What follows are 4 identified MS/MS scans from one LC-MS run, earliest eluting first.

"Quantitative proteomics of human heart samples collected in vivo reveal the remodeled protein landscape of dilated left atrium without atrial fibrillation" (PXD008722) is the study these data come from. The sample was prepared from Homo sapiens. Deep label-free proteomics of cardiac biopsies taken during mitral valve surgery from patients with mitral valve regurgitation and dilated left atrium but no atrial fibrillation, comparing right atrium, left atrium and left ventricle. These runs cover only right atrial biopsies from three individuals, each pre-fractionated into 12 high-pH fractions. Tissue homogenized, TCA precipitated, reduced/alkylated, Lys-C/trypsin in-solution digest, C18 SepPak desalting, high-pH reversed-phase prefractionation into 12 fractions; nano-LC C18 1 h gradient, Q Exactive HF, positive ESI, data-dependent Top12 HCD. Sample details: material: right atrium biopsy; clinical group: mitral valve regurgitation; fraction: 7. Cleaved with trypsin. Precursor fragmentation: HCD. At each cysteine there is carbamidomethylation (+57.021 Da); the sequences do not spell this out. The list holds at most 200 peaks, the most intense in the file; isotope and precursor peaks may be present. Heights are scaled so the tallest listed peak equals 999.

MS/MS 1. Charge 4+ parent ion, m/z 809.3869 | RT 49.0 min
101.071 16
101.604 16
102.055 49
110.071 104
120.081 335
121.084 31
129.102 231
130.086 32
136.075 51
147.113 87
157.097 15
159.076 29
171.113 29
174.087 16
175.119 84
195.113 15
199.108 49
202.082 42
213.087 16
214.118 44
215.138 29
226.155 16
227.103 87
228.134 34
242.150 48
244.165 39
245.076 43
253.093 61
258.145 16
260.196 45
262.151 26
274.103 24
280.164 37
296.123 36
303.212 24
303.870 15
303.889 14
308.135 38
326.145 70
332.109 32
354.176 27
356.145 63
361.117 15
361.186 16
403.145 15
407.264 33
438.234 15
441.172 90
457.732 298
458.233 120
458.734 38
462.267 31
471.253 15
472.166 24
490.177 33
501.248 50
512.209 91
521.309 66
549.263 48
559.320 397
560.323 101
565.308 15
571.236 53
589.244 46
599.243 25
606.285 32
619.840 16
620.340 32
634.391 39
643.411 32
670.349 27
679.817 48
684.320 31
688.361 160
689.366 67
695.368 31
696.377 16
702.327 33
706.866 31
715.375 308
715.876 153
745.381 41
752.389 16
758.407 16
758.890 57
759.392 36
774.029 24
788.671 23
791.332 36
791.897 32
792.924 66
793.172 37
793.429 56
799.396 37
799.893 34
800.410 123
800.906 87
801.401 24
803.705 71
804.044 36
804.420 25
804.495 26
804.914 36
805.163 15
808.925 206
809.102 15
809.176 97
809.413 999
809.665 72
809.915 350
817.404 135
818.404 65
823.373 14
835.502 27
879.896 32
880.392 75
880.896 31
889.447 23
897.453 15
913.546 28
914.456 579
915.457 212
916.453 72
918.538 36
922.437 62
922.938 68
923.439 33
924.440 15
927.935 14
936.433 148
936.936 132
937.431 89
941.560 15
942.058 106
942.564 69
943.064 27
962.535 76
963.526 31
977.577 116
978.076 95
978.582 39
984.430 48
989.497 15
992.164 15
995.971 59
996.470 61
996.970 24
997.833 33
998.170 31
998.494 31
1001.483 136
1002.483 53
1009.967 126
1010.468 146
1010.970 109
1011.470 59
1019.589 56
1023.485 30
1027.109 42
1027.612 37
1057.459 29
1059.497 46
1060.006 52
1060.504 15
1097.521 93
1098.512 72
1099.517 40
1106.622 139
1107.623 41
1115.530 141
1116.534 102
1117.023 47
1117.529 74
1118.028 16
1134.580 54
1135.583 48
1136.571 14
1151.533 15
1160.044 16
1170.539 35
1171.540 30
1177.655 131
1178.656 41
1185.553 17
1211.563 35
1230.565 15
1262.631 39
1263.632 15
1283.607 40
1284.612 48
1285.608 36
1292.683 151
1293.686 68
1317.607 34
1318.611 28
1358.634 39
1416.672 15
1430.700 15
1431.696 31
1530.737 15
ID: ASDESVLSMHKVCEAGGLFVNSPEEPSLSR isolated at M+2
Est. probability: 99%
Also possible: none in contention
Molecular formula: C136H218N38O49S2 | Theoretical neutral mass: 3231.5176 Da | Backbone bonds with an ion: 21 of 29
Ions assigned: 102.055 imm(E), 110.071 imm(H), 120.081 imm(F), 121.084 imm(F) M+1, 159.076 b2, 171.113 GL internal, 174.087 NS-CO internal, 175.119 y1, 199.108 PE-CO internal, 202.082 NS internal, 214.118 VN internal, 227.103 PE internal, 228.134 GGL internal, 245.076 DE internal, 262.151 y2, 274.103 b3, 280.164 y5++, 332.109 SDE internal, 356.145 PEE internal, 361.117 CEA internal, 361.186 FVN internal, 403.145 b4, 457.732 y8++, 458.233 y8++ M+1, 458.734 y8++ M+2, 462.267 y4, 472.166 b5-H2O, 490.177 b5, 501.248 y9++, 549.263 y10-H2O++, 559.320 y5, 560.323 y5 M+1, 571.236 b6-H2O, 589.244 b6, 670.349 y6-H2O, 684.320 b7-H2O, 688.361 y6, 689.366 y6 M+1, 702.327 b7, 799.396 y7-H2O, 817.404 y7, 818.404 y7 M+1, 879.896 b17++, 880.392 b17++ M+1, 880.896 b17++ M+2, 914.456 y8, 915.457 y8 M+1, 916.453 y8 M+2, 936.433 b18++, 936.936 b18++ M+1, 937.431 b18++ M+2, 1001.483 y9, 1002.483 y9 M+1, 1009.967 b19++, 1010.468 b19++ M+1, 1010.970 b19++ M+2, 1011.470 b19++ M+3, 1057.459 b10, 1059.497 b20++, 1060.006 b20++ M+1, 1060.504 b20++ M+2, 1097.521 y10-H2O, 1115.530 y10, 1116.534 y10 M+1, 1117.529 y10 M+2, 1151.533 b22-NH3++, 1160.044 b22++, 1185.553 b11, 1284.612 b12, 1285.608 b12 M+1

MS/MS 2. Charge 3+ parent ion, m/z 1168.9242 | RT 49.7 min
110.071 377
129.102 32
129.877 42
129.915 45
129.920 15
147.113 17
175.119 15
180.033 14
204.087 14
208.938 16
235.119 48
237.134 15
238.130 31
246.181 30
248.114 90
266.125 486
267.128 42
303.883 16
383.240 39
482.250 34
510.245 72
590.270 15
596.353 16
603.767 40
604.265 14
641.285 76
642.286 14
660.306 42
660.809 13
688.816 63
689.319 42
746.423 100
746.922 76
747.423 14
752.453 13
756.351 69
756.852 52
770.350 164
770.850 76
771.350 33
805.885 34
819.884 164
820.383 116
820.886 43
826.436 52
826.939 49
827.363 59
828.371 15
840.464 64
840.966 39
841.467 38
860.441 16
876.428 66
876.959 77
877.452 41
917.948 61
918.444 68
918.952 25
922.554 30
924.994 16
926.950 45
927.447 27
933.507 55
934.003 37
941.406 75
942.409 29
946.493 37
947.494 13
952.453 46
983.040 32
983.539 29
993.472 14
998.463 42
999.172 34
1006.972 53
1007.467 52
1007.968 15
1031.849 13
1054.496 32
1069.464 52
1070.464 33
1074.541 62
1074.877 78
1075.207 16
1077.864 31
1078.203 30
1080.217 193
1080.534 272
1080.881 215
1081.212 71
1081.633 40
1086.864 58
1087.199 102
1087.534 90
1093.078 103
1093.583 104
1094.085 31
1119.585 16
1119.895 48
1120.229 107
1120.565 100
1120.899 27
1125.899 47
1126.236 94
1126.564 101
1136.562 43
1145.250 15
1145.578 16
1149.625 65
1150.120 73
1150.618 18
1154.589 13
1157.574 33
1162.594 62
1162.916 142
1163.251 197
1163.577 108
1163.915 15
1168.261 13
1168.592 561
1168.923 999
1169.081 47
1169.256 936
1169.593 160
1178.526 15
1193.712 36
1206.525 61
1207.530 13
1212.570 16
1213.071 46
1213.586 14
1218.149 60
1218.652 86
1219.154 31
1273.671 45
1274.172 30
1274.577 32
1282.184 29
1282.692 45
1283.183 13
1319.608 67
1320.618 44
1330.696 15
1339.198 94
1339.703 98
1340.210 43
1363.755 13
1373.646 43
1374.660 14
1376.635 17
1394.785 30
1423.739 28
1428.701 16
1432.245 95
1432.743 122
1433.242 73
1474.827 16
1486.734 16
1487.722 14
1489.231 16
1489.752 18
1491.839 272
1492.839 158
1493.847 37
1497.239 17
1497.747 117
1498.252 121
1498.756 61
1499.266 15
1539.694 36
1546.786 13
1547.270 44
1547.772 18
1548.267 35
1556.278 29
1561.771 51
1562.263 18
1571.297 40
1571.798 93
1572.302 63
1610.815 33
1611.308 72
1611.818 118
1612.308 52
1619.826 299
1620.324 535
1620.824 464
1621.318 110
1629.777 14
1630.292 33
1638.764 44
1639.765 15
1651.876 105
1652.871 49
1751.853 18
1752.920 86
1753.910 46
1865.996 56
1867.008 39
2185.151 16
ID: AGHPFMWNQHLGYVLTCPSNLGTGLRGGVHVK isolated at M+1
Est. probability: 99%
Also possible: none in contention
Molecular formula: C157H239N47O41S2 | Theoretical neutral mass: 3502.7503 Da | Backbone bonds with an ion: 25 of 31
Ions assigned: 110.071 imm(H), 129.102 y1-H2O, 147.113 y1, 235.119 HP internal, 237.134 VH internal, 238.130 a3, 246.181 y2, 248.114 b3-H2O, 266.125 b3, 267.128 b3 M+1, 383.240 y3, 482.250 a5, 510.245 b5, 596.353 y6, 603.767 b10++, 604.265 b10++ M+1, 641.285 b6, 642.286 b6 M+1, 660.306 b11++, 660.809 b11++ M+1, 688.816 b12++, 689.319 b12++ M+1, 746.423 y15++, 746.922 y15++ M+1, 747.423 y15++ M+2, 752.453 y7, 770.350 b13++, 770.850 b13++ M+1, 771.350 b13++ M+2, 819.884 b14++, 820.383 b14++ M+1, 820.886 b14++ M+2, 826.436 y16++, 826.939 y16++ M+1, 827.363 b7, 828.371 b7 M+1, 876.428 b15++, 876.959 y17++, 917.948 b16-H2O++, 918.444 b16-H2O++ M+1, 918.952 b16-H2O++ M+2, 922.554 y9, 924.994 y18-NH3++, 926.950 b16++, 927.447 b16++ M+1, 933.507 y18++, 934.003 y18++ M+1, 941.406 b8, 942.409 b8 M+1, 983.040 y19++, 983.539 y19++ M+1, 998.463 b17-NH3++, 1006.972 b17++, 1007.467 b17++ M+1, 1007.968 b17++ M+2, 1069.464 b9, 1070.464 b9 M+1, 1080.217 y29+++, 1093.078 y21++, 1093.583 y21++ M+1, 1094.085 y21++ M+2, 1125.899 y30+++, 1126.236 y30+++ M+1, 1126.564 y30+++ M+2, 1149.625 y22++, 1150.120 y22++ M+1, 1150.618 y22++ M+2, 1162.594 precursor-H2O+++, 1168.592 precursor+++, 1168.923 precursor+++ M+1, 1169.256 precursor+++ M+2, 1169.593 precursor+++ M+3, 1178.526 a10, 1193.712 y12, 1206.525 b10, 1207.530 b10 M+1, 1212.570 b21++, 1213.071 b21++ M+1, 1218.149 y23++, 1218.652 y23++ M+1, 1219.154 y23++ M+2, 1273.671 y24-NH3++, 1274.172 y24-NH3++ M+1, 1282.184 y24++, 1282.692 y24++ M+1, 1283.183 y24++ M+2, 1319.608 b11, 1320.618 b11 M+1, 1330.696 y25-NH3++, 1339.198 y25++, 1339.703 y25++ M+1, 1340.210 y25++ M+2, 1376.635 b12, 1394.785 y14, 1423.739 y26-NH3++, 1432.245 y26++, 1432.743 y26++ M+1, 1433.242 y26++ M+2, 1474.827 y15-NH3, 1491.839 y15, 1492.839 y15 M+1, 1493.847 y15 M+2, 1497.747 y27++, 1498.252 y27++ M+1, 1498.756 y27++ M+2, 1499.266 y27++ M+3, 1539.694 b13, 1571.297 y28++, 1571.798 y28++ M+1, 1572.302 y28++ M+2, 1610.815 y29-H2O++, 1611.308 y29-NH3++, 1611.818 y29-NH3++ M+1, 1612.308 y29-NH3++ M+2, 1619.826 y29++, 1620.324 y29++ M+1, 1620.824 y29++ M+2, 1621.318 y29++ M+3, 1629.777 b30++, 1630.292 b30++ M+1, 1638.764 b14, 1639.765 b14 M+1, 1651.876 y16, 1652.871 y16 M+1, 1751.853 b15, 1752.920 y17, 1753.910 y17 M+1, 1865.996 y18, 1867.008 y18 M+1, 2185.151 y21

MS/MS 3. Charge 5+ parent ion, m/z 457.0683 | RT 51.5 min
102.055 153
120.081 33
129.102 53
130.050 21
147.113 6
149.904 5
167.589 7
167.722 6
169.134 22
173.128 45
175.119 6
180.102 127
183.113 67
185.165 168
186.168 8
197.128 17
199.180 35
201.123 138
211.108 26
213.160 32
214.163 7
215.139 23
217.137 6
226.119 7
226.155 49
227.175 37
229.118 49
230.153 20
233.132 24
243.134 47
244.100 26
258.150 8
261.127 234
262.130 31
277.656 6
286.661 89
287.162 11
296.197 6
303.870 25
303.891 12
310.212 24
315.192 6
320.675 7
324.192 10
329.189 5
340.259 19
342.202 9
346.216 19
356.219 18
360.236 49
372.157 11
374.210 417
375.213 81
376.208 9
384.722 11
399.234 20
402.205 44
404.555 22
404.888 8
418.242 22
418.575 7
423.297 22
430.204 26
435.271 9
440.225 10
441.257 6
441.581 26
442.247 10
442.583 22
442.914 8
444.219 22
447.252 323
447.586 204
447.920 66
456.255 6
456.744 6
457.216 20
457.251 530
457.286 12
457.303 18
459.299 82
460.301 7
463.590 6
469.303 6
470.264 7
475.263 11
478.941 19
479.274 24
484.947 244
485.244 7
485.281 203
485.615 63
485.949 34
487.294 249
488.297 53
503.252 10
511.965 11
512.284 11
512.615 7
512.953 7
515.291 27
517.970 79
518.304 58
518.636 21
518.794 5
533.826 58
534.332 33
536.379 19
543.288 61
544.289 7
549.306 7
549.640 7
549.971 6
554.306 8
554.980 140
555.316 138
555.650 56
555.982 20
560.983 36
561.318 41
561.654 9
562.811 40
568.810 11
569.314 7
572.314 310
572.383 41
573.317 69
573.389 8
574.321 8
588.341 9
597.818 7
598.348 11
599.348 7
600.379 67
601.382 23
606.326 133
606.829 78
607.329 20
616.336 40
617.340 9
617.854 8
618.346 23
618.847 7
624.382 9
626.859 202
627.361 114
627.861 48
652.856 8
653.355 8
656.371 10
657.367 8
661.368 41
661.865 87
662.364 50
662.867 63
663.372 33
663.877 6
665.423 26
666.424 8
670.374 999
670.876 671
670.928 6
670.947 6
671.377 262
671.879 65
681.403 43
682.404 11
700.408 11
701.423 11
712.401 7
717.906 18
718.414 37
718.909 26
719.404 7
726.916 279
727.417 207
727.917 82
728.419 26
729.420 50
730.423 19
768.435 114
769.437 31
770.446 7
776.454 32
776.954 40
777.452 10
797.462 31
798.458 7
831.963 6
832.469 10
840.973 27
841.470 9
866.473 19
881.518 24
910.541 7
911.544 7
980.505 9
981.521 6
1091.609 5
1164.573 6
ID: LM[Oxidation]LLLEVISGERLPKPDRGK isolated at M+1
Est. probability: 99%
Also possible: none in contention
Molecular formula: C101H178N28O29S | Theoretical neutral mass: 2279.3035 Da | Backbone bonds with an ion: 17 of 19
Ions assigned: 102.055 imm(E), 129.102 y1-H2O, 147.113 y1, 173.128 IS-CO internal, 183.113 IS-H2O internal, 185.165 VI-CO internal, 186.168 VI-CO internal M+1, 197.128 b2-CH4SO, 199.180 LL-CO internal, 201.123 IS internal, 211.108 EV-H2O internal, 213.160 VI internal, 214.163 VI internal M+1, 215.139 LE-CO internal, 226.155 PK internal, 227.175 LL internal, 229.118 EV internal, 233.132 a2, 243.134 LE internal, 261.127 b2, 262.130 b2 M+1, 277.656 y5-H2O++, 286.661 y5++, 287.162 y5++ M+1, 310.212 b3-CH4SO, 324.192 LEV-H2O internal, 340.259 LLL internal, 342.202 LEV internal, 346.216 a3, 356.219 y9+++, 360.236 y3, 374.210 b3, 375.213 b3 M+1, 399.234 y7++, 418.242 y11+++, 418.575 y11+++ M+1, 423.297 b4-CH4SO, 430.204 SGER internal, 447.252 y12+++, 447.586 y12+++ M+1, 447.920 y12+++ M+2, 456.255 GERL internal, 457.251 y4-H2O, 459.299 a4, 460.301 a4 M+1, 469.303 LLLE internal, 475.263 y4, 484.947 y13+++, 485.281 y13+++ M+1, 485.615 y13+++ M+2, 485.949 y13+++ M+3, 487.294 b4, 488.297 b4 M+1, 517.970 y14+++, 518.304 y14+++ M+1, 518.636 y14+++ M+2, 533.826 y9++, 534.332 y9++ M+1, 536.379 b5-CH4SO, 554.306 y5-H2O, 560.983 y15+++, 561.318 y15+++ M+1, 561.654 y15+++ M+2, 572.314 y5, 572.383 a5, 573.317 y5 M+1, 573.389 a5 M+1, 574.321 y5 M+2, 598.348 y10++, 600.379 b5, 601.382 b5 M+1, 617.854 y11-H2O++, 618.346 y11-NH3++, 618.847 y11-NH3++ M+1, 626.859 y11++, 627.361 y11++ M+1, 627.861 y11++ M+2, 661.368 y12-H2O++, 661.865 y12-NH3++, 662.364 y12-NH3++ M+1, 662.867 y12-NH3++ M+2, 663.372 y12-NH3++ M+3, 665.423 b6-CH4SO, 666.424 b6-CH4SO M+1, 670.374 y12++, 670.876 y12++ M+1, 671.377 y12++ M+2, 671.879 y12++ M+3, 700.408 y6, 701.423 a6, 717.906 y13-H2O++, 718.414 y13-H2O++ M+1, 718.909 y13-H2O++ M+2, 719.404 y13-H2O++ M+3, 726.916 y13++, 727.417 y13++ M+1, 727.917 y13++ M+2, 728.419 y13++ M+3, 729.420 b6, 730.423 b6 M+1, 776.454 y14++, 776.954 y14++ M+1, 777.452 y14++ M+2, 797.462 y7, 831.963 y15-H2O++, 832.469 y15-H2O++ M+1, 840.973 y15++, 841.470 y15++ M+1, 910.541 y8, 911.544 y8 M+1

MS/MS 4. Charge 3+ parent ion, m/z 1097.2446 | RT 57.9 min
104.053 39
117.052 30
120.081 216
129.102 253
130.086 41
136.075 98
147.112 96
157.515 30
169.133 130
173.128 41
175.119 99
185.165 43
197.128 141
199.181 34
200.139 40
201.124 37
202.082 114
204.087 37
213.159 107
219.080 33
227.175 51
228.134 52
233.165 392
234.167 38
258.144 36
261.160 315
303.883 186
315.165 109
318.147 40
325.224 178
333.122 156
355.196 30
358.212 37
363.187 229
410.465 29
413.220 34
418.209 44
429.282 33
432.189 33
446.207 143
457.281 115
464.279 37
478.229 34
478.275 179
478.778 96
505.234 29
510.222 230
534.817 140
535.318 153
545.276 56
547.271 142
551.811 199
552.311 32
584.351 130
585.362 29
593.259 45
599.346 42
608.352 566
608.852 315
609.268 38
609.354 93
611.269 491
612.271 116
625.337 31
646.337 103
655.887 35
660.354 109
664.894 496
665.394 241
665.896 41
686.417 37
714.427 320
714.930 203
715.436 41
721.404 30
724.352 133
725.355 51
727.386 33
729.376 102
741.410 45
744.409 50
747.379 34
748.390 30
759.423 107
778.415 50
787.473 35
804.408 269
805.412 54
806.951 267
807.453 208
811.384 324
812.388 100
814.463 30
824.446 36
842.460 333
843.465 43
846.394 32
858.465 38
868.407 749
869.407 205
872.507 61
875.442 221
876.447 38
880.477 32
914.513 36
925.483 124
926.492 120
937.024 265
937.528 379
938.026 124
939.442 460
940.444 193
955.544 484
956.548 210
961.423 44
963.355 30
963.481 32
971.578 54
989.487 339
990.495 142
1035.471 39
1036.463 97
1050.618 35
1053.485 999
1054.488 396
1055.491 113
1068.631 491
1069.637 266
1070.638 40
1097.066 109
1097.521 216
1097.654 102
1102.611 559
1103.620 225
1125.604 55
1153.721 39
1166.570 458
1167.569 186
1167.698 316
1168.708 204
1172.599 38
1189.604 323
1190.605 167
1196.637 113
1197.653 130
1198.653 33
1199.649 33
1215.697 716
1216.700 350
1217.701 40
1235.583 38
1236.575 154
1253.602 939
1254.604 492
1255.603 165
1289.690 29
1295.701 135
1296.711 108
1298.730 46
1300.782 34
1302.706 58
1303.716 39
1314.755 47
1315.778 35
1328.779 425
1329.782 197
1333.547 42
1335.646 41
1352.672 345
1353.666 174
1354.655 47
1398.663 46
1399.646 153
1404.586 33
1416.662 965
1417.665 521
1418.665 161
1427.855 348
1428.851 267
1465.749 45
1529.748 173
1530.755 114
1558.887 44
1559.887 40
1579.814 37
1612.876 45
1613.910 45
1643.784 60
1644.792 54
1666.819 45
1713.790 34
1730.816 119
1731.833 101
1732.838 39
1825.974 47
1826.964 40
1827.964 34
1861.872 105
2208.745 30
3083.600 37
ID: FLPVKTTSDLLLVMSNLYSLNAGSLTM[Oxidation]SEK isolated at M+1
Est. probability: 99%
Also possible: none in contention
Molecular formula: C146H242N34O47S2 | Theoretical neutral mass: 3287.7033 Da | Backbone bonds with an ion: 25 of 29
Ions assigned: 104.053 imm(M), 120.081 imm(F), 129.102 y1-H2O, 130.086 y1-NH3, 136.075 imm(Y), 147.112 y1, 169.133 PV-CO internal, 173.128 SL-CO internal, 185.165 LV-CO internal, 197.128 PV internal, 199.181 LL-CO internal, 200.139 NL-CO internal, 201.124 SL internal, 202.082 SN internal, 213.159 LV internal, 219.080 MS internal, 227.175 LL internal, 228.134 NL internal, 233.165 a2, 234.167 a2 M+1, 258.144 y2-H2O, 261.160 b2, 315.165 SNL internal, 318.147 VMS internal, 325.224 PVK internal, 333.122 MSN internal, 358.212 b3, 363.187 y3, 429.282 a4, 432.189 VMSN internal, 446.207 MSNL internal, 457.281 b4, 478.229 SNLY internal, 510.222 y4, 547.271 y5-CH4SO, 551.811 b10++, 552.311 b10++ M+1, 593.259 y5-H2O, 599.346 b11-H2O++, 608.352 b11++, 608.852 b11++ M+1, 609.354 b11++ M+2, 611.269 y5, 612.271 y5 M+1, 655.887 b12-H2O++, 660.354 y6-CH4SO, 664.894 b12++, 665.394 b12++ M+1, 665.896 b12++ M+2, 686.417 b6, 714.427 b13++, 714.930 b13++ M+1, 715.436 b13++ M+2, 724.352 y6, 725.355 y6 M+1, 787.473 b7, 804.408 y8-CH4SO, 805.412 y8-CH4SO M+1, 811.384 y7, 812.388 y7 M+1, 814.463 b15-H2O++, 868.407 y8, 869.407 y8 M+1, 875.442 y9-CH4SO, 876.447 y9-CH4SO M+1, 880.477 b16++, 937.024 b17++, 937.528 b17++ M+1, 938.026 b17++ M+2, 939.442 y9, 940.444 y9 M+1, 989.487 y10-CH4SO, 990.495 y10-CH4SO M+1, 1035.471 y10-H2O, 1036.463 y10-NH3, 1053.485 y10, 1054.488 y10 M+1, 1055.491 y10 M+2, 1102.611 b10, 1103.620 b10 M+1, 1166.570 y11, 1167.569 y11 M+1, 1189.604 y12-CH4SO, 1190.605 y12-CH4SO M+1, 1215.697 b11, 1216.700 b11 M+1, 1217.701 b11 M+2, 1235.583 y12-H2O, 1236.575 y12-NH3, 1253.602 y12, 1254.604 y12 M+1, 1255.603 y12 M+2, 1300.782 a12, 1328.779 b12, 1329.782 b12 M+1, 1352.672 y25++, 1398.663 y13-H2O, 1399.646 y13-NH3, 1416.662 y13, 1417.665 y13 M+1, 1418.665 y13 M+2, 1427.855 b13, 1428.851 b13 M+1, 1465.749 y14-CH4SO, 1529.748 y14, 1530.755 y14 M+1, 1558.887 b14, 1559.887 b14 M+1, 1643.784 y15, 1644.792 y15 M+1, 1666.819 y16-CH4SO, 1713.790 y16-NH3, 1730.816 y16, 1731.833 y16 M+1, 1732.838 y16 M+2, 1861.872 y17